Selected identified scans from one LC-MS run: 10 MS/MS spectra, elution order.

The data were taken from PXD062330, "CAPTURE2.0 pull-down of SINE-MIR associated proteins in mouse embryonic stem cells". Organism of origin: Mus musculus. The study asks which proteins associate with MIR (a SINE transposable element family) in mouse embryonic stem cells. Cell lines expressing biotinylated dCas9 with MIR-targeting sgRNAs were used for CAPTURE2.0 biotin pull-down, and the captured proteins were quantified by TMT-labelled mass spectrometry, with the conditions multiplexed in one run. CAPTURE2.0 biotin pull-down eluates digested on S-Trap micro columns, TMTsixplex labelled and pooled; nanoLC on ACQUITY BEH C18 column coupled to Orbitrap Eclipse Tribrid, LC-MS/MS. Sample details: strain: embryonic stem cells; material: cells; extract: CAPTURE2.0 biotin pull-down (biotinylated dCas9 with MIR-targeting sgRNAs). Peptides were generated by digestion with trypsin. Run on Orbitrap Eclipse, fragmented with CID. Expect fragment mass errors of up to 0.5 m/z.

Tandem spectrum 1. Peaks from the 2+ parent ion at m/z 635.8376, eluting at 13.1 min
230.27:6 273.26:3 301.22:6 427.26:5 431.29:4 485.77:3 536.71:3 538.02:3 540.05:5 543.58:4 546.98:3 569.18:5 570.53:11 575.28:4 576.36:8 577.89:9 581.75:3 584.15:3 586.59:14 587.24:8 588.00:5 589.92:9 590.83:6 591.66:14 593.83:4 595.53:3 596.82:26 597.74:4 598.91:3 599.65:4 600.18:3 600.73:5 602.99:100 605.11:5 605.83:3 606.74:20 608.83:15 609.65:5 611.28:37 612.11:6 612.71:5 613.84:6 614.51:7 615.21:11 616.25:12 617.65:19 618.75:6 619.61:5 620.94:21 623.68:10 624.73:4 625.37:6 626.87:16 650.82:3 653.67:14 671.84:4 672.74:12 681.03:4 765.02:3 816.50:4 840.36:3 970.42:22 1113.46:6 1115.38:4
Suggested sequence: [TMT6plex]-APGGGAAEQQR (probable, 90%)
Precursor mass error: -1.7 ppm
Share of listed intensity explained: 12%
Source protein: Chromobox protein homolog 2 (Cbx2, P30658)
Stretches of unproven order: P2-G3, A6-E8, Q9-R11
Labelled peaks:
- 273.26: a1
- 301.22: b1
- 427.26: a3
- 431.29: y3
- 485.77: y10^2
- 569.18: b5
- 626.87: prec-H2O^2
- 816.50: y8
- 840.36: b8
- 970.42: y10

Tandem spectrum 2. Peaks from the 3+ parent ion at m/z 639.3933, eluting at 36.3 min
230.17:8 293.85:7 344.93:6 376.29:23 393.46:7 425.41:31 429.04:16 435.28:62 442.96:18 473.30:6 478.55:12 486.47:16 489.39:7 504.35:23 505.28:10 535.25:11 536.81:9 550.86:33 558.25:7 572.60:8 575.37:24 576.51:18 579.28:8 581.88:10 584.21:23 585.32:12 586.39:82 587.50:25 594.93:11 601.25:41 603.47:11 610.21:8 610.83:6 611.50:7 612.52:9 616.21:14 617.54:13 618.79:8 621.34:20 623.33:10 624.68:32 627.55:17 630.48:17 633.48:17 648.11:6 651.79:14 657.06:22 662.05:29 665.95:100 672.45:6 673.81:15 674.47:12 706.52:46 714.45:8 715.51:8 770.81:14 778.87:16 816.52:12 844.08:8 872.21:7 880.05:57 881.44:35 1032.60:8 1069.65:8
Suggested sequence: [TMT6plex]-K[TMT6plex]TPVSETEPLK[TMT6plex] (confident, 99%)
Precursor mass error: -0.9 ppm
Share of listed intensity explained: 25%
Source protein: Proliferation marker protein Ki-67 (Mki67, E9PVX6)
Stretches of unproven order: K1-T2
Labelled peaks:
- 293.85: y3^2
- 344.93: b2^2
- 376.29: y1
- 393.46: b3^2
- 442.96: b4^2
- 473.30: y6^2
- 486.47: b5^2
- 489.39: y2
- 550.86: b6^2
- 586.39: y3
- 601.25: b7^2
- 633.48: prec-H2O^3
- 714.45: b9^2
- 816.52: y5
- 1032.60: y7

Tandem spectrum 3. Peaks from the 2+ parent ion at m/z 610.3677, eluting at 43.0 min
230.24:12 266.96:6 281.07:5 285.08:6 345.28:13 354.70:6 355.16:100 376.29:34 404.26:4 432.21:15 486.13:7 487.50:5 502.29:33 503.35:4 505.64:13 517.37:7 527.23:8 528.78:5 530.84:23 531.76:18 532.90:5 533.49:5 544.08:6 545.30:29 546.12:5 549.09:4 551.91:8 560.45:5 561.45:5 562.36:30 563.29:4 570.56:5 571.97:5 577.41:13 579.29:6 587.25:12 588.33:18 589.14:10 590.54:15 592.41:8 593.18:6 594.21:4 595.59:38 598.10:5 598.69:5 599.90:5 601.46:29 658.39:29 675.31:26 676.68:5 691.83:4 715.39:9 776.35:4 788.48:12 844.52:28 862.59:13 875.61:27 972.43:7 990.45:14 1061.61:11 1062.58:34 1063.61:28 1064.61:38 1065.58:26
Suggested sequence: [TMT6plex]-DSLLGEK[TMT6plex] (confident, 99%)
Precursor mass error: -1.4 ppm
Share of listed intensity explained: 33%
Source protein: DNA replication licensing factor MCM7 (Mcm7, Q61881)
Stretches of unproven order: none
Labelled peaks:
- 345.28: b1
- 376.29: y1
- 404.26: a2
- 432.21: b2
- 517.37: a3
- 527.23: b3-H2O
- 545.30: b3
- 546.12: b3 iso1
- 562.36: y3
- 563.29: y3 iso1
- 601.46: prec-H2O^2
- 658.39: b4
- 675.31: y4
- 715.39: b5
- 788.48: y5
- 844.52: b6
- 875.61: y6

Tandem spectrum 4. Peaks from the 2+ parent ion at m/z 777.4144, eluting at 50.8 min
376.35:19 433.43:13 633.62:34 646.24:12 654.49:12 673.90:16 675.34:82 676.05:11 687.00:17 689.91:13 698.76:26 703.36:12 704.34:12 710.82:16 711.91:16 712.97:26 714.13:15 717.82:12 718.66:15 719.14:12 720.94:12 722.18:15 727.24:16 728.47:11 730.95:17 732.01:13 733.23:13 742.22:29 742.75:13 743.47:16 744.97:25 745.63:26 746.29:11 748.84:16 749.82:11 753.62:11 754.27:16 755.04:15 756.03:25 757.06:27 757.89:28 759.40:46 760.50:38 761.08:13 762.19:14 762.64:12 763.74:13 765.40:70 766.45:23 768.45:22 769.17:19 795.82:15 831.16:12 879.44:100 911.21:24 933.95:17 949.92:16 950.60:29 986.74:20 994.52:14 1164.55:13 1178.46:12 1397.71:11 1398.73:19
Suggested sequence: [TMT6plex]-C[Carbamidomethyl]AVDPMFQK[TMT6plex] (probable, 90%)
Precursor mass error: -0.3 ppm
Share of listed intensity explained: 27%
Source protein: Condensin complex subunit 2 (Ncaph, Q8C156)
Stretches of unproven order: A2-V3, P5-Q8
Labelled peaks:
- 376.35: y1
- 675.34: b4
- 765.40: y4-NH3
- 766.45: y4-NH3 iso1
- 768.45: prec-H2O^2
- 879.44: y5
- 994.52: y6
- 1164.55: y8
- 1178.46: b8

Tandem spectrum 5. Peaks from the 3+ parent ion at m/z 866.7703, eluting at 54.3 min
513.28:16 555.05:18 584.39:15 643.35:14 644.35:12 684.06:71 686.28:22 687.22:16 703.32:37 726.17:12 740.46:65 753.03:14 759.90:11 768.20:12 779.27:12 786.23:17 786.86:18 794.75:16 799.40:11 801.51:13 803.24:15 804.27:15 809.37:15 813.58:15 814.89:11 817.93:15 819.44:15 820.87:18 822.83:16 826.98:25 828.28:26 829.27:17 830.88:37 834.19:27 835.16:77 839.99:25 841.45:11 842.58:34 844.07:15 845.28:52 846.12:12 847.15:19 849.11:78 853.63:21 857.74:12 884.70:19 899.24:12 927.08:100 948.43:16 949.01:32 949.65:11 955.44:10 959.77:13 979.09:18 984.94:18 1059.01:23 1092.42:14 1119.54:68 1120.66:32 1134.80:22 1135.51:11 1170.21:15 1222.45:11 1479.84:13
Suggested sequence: [TMT6plex]-IYHPEPEVGDIPYGVPQDSTR (probable, 90%)
Precursor mass error: -2.8 ppm
Share of listed intensity explained: 24%
Stretches of unproven order: I1-H3, P4-D10, P12-G14, P16-R21
Labelled peaks:
- 643.35: b3
- 684.06: b10^2
- 686.28: y6-NH3
- 703.32: y6
- 740.46: b4 or b11^2
- 841.45: y8-H2O or a5
- 899.24: b14^2
- 948.43: b15^2 or b6-H2O
- 1119.54: y10
- 1120.66: y10 iso1
- 1479.84: b11

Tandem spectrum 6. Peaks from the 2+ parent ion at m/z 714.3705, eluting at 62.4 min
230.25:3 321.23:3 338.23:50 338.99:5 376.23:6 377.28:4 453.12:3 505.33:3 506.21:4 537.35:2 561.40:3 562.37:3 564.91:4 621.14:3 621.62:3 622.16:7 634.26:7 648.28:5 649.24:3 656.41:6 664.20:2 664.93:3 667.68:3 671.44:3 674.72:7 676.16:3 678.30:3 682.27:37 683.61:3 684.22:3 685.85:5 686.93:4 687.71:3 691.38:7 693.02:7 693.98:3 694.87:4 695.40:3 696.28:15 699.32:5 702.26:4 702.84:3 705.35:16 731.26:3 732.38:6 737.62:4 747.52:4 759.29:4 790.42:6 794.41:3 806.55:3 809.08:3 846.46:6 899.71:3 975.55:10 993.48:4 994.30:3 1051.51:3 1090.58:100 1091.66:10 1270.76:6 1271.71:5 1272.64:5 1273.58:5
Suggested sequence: [TMT6plex]-FQELVEDYR (confident, 99%)
Precursor mass error: -2.2 ppm
Share of listed intensity explained: 46%
Source protein: Histone acetyltransferase type B catalytic subunit (Hat1, Q8BY71)
Stretches of unproven order: Y8-R9
Labelled peaks:
- 321.23: y2-NH3
- 338.23: y2
- 377.28: b1
- 505.33: b2
- 634.26: b3
- 705.35: prec-H2O^2
- 747.52: b4
- 794.41: y6
- 846.46: b5
- 975.55: b6
- 1051.51: y8
- 1090.58: b7
- 1091.66: b7 iso1

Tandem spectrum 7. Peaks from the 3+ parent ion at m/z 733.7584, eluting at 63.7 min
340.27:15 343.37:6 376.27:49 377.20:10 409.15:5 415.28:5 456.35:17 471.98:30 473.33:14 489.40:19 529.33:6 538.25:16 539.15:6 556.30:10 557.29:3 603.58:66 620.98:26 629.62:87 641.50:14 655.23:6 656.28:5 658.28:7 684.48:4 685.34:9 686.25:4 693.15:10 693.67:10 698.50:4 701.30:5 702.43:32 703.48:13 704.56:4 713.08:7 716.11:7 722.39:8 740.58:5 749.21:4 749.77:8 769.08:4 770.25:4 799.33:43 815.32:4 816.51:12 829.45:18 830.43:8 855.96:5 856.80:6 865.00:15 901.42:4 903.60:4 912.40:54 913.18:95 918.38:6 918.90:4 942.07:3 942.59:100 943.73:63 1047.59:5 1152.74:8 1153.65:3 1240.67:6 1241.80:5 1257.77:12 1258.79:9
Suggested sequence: [TMT6plex]-TVVEGNIPIESEVNLK[TMT6plex] (confident, 99%)
Precursor mass error: -1.4 ppm
Share of listed intensity explained: 64%
Source protein: Lymphocyte-specific helicase (Hells, Q60848)
Stretches of unproven order: T1-V3, E4-N6, P8-I9, S11-E12
Labelled peaks:
- 376.27: y1
- 377.20: y1 iso1
- 471.98: b7^2
- 489.40: y2
- 529.33: b3
- 603.58: y3
- 629.62: y9^2
- 641.50: b10^2
- 684.48: y4-H2O
- 702.43: y4
- 703.48: y4 iso1
- 740.58: b12-H2O^2
- 749.77: b12^2
- 799.33: b13^2
- 829.45: b6
- 830.43: b6 iso1
- 855.96: b14^2
- 903.60: b15-H2O^2
- 912.40: b15^2
- 942.59: b7
- 943.73: b7 iso1
- 1047.59: y7
- 1152.74: b9
- 1153.65: b9 iso1
- 1257.77: y9
- 1258.79: y9 iso1

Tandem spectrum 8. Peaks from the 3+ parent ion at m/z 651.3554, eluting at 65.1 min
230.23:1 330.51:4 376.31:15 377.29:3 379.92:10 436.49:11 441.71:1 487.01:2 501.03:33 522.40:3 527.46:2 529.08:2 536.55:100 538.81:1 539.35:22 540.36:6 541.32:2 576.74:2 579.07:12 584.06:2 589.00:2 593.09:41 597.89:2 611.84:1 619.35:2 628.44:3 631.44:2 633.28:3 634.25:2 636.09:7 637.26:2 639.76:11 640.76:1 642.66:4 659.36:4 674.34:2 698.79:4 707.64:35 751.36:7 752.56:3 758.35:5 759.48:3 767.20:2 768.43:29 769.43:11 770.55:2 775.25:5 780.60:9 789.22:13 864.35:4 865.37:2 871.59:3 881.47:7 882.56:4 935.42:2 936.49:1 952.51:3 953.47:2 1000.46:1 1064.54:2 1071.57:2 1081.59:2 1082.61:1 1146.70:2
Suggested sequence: [TMT6plex]-YEHVLEALNDYK[TMT6plex] (confident, 99%)
Precursor mass error: -0.7 ppm
Share of listed intensity explained: 78%
Source protein: Metal-response element-binding transcription factor 2 (Mtf2, Q02395)
Stretches of unproven order: E2-H3, N9-D10
Labelled peaks:
- 376.31: y1
- 377.29: y1 iso1
- 379.92: b4^2
- 436.49: b5^2
- 501.03: b6^2
- 536.55: b7^2
- 539.35: y2
- 540.36: y2 iso1
- 593.09: b8^2
- 597.89: y8^2
- 659.36: b3
- 707.64: b10^2
- 751.36: y4-NH3
- 752.56: y4-NH3 iso1
- 758.35: b4
- 759.48: b4 iso1
- 768.43: y4
- 769.43: y4 iso1
- 780.60: y11^2
- 789.22: b11^2
- 871.59: b5
- 881.47: y5
- 882.56: y5 iso1
- 952.51: y6
- 953.47: y6 iso1
- 1071.57: b7
- 1081.59: y7
- 1082.61: y7 iso1

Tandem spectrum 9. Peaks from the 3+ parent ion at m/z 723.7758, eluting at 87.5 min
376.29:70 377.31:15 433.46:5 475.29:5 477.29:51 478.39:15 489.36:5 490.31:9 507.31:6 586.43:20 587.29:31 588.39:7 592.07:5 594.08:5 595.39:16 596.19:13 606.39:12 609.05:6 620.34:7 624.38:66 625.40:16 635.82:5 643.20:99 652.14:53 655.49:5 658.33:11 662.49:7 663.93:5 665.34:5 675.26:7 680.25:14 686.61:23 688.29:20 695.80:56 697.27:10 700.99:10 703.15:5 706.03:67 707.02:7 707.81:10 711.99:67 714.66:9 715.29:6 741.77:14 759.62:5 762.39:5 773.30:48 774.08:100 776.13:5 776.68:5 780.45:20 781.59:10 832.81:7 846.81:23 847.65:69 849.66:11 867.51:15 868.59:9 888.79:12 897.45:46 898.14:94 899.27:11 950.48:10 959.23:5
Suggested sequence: [TMT6plex]-LMLPPPPLTISGVFTK[TMT6plex] (confident, 99%)
Precursor mass error: +0.3 ppm
Share of listed intensity explained: 43%
Source protein: DNA ligase 1 (Lig1, P37913)
Stretches of unproven order: L1-L3, P4-T9, G12-V13
Labelled peaks:
- 376.29: y1
- 377.31: y1 iso1
- 477.29: y2
- 478.39: y2 iso1
- 586.43: b9-H2O^2
- 587.29: b3
- 588.39: b3 iso1
- 595.39: b9^2
- 606.39: y3-H2O
- 624.38: y3
- 625.40: y3 iso1
- 652.14: b10^2
- 686.61: b11-H2O^2 or y11-NH3^2
- 695.80: b11^2
- 762.39: y5-H2O
- 773.30: b13^2
- 780.45: y5
- 781.59: y5 iso1
- 867.51: y6
- 868.59: y6 iso1
- 897.45: b15^2

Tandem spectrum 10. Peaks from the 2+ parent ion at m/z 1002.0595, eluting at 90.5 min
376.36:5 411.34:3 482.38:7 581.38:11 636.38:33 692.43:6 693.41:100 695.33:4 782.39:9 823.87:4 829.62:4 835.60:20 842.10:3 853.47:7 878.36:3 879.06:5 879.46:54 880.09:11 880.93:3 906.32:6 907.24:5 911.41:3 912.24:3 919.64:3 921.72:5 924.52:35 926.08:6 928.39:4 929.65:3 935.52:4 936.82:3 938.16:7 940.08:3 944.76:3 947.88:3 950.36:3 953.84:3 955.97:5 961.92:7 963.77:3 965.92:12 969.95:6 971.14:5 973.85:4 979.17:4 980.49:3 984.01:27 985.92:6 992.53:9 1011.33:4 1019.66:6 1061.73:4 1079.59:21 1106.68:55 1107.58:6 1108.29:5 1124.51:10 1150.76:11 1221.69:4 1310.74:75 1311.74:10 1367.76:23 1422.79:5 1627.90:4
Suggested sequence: [Acetyl]-AALLAVNSAASLWGPYK[TMT6plex] (confident, 99%)
Precursor mass error: -2.3 ppm
Share of listed intensity explained: 71%
Source protein: Nucleoporin 205 (Nup205, B9EJ54)
Stretches of unproven order: A1-L4, P15-Y16
Labelled peaks:
- 376.36: y1
- 411.34: b4
- 482.38: b5
- 581.38: b6
- 636.38: y3
- 693.41: y4
- 695.33: b7
- 782.39: b8
- 835.60: b9-H2O
- 853.47: b9
- 879.46: y5
- 924.52: b10
- 992.53: y6
- 1079.59: y7
- 1106.68: b12-H2O
- 1124.51: b12
- 1150.76: y8
- 1221.69: y9
- 1310.74: b13
- 1311.74: b13 iso1
- 1367.76: b14
- 1422.79: y11
- 1627.90: b16